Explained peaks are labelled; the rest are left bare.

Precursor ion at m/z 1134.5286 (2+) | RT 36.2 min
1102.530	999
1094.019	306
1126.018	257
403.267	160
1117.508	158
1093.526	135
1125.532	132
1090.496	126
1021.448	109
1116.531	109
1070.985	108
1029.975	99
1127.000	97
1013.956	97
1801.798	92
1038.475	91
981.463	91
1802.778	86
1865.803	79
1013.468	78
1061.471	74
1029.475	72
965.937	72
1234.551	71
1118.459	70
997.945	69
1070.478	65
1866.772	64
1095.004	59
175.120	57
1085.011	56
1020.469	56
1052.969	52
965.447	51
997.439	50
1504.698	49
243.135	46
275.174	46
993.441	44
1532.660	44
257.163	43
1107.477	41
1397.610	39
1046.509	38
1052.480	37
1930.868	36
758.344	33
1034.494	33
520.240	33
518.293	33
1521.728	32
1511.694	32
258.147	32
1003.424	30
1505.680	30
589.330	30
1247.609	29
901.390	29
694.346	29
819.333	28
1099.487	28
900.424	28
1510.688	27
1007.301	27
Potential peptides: unidentified
Neutral mass: 2267.043 Da

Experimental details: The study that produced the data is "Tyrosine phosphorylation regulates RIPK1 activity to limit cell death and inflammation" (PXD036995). The sample was sourced from Homo sapiens. The study asks how tyrosine phosphorylation of RIPK1 regulates TNF-induced cell death and inflammation. For the proteomics part, Flag-tagged human RIPK1 was overexpressed in HEK293T cells and immunoprecipitated to identify associated proteins, including candidate kinases, by LC-MS/MS of excised gel bands. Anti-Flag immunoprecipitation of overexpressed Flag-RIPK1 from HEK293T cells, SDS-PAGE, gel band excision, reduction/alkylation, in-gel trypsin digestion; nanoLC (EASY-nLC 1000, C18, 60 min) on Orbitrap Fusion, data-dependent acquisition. The protein sample was treated with trypsin for digestion. Tandem mass spectra were obtained on Orbitrap Fusion by means of HCD fragmentation.